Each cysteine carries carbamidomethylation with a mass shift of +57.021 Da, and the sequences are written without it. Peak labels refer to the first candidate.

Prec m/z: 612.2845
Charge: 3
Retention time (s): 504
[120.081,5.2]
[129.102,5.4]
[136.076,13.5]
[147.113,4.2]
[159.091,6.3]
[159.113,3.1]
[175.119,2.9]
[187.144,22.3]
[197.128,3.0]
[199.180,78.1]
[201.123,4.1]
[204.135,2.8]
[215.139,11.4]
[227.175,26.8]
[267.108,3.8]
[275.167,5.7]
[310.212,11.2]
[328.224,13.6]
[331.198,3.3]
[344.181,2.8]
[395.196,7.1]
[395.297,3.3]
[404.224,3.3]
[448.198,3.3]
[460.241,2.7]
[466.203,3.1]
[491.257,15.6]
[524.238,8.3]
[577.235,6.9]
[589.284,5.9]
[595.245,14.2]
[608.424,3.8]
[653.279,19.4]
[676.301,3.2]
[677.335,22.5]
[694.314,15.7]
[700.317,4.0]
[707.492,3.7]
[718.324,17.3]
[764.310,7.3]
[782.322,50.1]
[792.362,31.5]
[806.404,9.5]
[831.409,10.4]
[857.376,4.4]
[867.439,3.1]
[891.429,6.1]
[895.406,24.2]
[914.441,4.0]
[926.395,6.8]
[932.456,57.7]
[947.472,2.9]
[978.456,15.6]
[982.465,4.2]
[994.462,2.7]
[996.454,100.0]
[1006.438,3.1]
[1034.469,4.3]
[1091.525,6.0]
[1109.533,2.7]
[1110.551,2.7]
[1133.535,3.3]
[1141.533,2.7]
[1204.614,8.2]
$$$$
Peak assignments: 175.119 [y1 +R], 404.224 [y3 +QT], 491.257 [y4 +S], 677.335 [y5 +W], 792.362 [y6 +D], 891.429 [y7 +V], 978.456 [y8 +S], 1141.533 [y9 +Y], 267.108 [b2 +EH], 466.203 [b4 +AQ], 595.245 [b5 +E], 694.314 [b6 +V], 857.376 [b7 +Y], 448.198 [b4-H2O], 577.235 [b5-H2O], 676.301 [b6-H2O], 926.395 [b8-H2O], 136.076 [imm. Y], 159.091 [imm. W]
Assignment: EHAQEVYSVDWSQTR (very high)
PTMs: none | Formula: C79H115N23O28 | Calculated mass: 1833.8282 Da | Residues whose order the peaks leave open: E1-H2, A3-Q4, Q13-T14

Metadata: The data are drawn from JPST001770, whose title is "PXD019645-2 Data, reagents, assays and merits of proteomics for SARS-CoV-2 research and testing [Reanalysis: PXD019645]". Digestion protease: trypsin. Analysis was carried out on Orbitrap Fusion Lumos.